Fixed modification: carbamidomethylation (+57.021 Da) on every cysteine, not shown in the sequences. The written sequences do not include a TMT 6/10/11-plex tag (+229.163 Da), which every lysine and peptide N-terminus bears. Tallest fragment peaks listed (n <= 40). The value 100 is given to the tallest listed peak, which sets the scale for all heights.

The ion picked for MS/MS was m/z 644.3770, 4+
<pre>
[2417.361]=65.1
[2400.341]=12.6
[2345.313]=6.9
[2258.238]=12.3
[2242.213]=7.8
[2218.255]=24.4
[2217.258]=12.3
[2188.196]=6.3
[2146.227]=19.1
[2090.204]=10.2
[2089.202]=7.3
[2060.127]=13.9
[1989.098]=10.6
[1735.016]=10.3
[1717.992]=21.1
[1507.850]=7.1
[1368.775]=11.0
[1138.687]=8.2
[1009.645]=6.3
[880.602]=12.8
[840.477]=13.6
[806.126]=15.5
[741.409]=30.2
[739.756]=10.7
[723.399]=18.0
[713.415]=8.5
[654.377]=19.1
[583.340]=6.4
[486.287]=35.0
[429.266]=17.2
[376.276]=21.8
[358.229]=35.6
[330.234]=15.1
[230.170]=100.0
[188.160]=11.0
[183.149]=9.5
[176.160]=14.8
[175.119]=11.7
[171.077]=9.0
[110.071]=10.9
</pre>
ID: QAGPASVPLRTEEEFKK
Probability: 99%
Molecular formula: C107[13C]12H195N26[15N]3O33 | Precursor mass error: +0.1 ppm | Bonds covered: 12 of 16 | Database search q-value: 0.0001 | From protein: Protein disulfide-isomerase A3 (PDIA3, P30101) | Species: Homo sapiens | Neutral mass: 2573.479 Da | Residues the ladder does not order: P8-R10, T11-E12, F15-K16
Assignments: 230.170 intact tag | 330.234 a1 | 358.229 b1 | 376.276 y1 | 429.266 b2 | 486.287 b3 | 583.340 b4 | 654.377 b5 | 713.415 a6 | 723.399 b6-H2O | 739.756 y16 3+ | 741.409 b6 | 840.477 b7 | 880.602 y3 | 1009.645 y4 | 1138.687 y5 | 1368.775 y7 | 1507.850 y8-NH3 | 1717.992 y10-NH3 | 1735.016 y10 | 2089.202 y14 | 2090.204 y14 13C | 2146.227 y15 | 2217.258 y16 | 2218.255 y16 13C

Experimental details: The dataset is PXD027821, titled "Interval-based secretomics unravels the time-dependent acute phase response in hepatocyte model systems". The material is from Homo sapiens. Sample conditions: material: secretome (cell culture supernatant). Proteins were subjected to digestion with trypsin. Instrument for these spectra: Q Exactive.